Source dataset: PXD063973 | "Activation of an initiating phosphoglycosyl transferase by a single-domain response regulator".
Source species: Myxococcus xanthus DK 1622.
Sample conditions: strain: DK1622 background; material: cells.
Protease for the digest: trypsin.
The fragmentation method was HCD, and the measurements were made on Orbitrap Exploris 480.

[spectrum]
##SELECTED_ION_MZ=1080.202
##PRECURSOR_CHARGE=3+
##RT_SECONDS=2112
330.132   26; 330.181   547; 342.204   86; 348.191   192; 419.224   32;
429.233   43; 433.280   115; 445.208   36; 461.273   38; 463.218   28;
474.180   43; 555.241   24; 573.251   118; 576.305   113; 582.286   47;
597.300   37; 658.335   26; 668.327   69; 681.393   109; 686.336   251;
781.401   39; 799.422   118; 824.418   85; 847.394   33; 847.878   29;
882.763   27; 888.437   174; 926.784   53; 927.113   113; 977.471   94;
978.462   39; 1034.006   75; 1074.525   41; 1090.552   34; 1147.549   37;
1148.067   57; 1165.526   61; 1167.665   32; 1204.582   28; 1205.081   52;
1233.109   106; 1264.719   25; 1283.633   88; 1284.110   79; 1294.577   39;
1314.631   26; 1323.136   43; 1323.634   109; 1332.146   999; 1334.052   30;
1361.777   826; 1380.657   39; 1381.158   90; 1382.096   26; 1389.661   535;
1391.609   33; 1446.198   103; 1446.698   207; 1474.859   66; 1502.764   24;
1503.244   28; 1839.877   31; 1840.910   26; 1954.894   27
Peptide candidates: {"FSLIDPTGNNIIFIQRDEPEDLEYGGSAK": 0.99}
Chemical formula: C144H220N36O49
Theoretical neutral mass: 3237.5830 Da
Share of listed intensity explained: 62%
Source protein: Glyoxalase (MXAN_2224, Q1DA78)
Position in protein: 134-162
Taxon: Myxococcus xanthus
Assigned peaks: y24^2 1332.146 | b3-H2O 330.181 | y25^2 1389.661 | y26^2 M+1 1446.698 | b3 348.191 | a4 433.280 | b5 576.305 | y24-NH3^2 1323.634 | y22^2 1233.109 | y26^2 1446.198 | y17^2 977.471 | y25-NH3^2 1381.158 | y23^2 1283.633 | internal-LID 342.204 | y8 824.418 | y18^2 1034.006 | y11 1165.526 | y21^2 M+1 1205.081 | y6 582.286 | internal-SLID 429.233 | y24-H2O^2 1323.136 | p-NH3^3 1074.525 | y25-H2O^2 1380.657 | y12 1294.577 | b4 461.273 | internal-PTGNNI 597.300 | y20^2 1147.549 | y19^2 1090.552 | y15^2 847.394 | y13-H2O 1391.609 | y5 419.224 | y21^2 1204.582 | internal-LEYG 463.218 | y27^2 1502.764
Probable co-eluting peptide: DATGEVIIPPGPQLGGLVVEAK (2+, m/z 1080.60): b5 474.180 | b6 573.251 | b7 686.336 | b8 799.422 | y12 1167.665 | y13 1264.719 | y14 1361.777 | y15 1474.859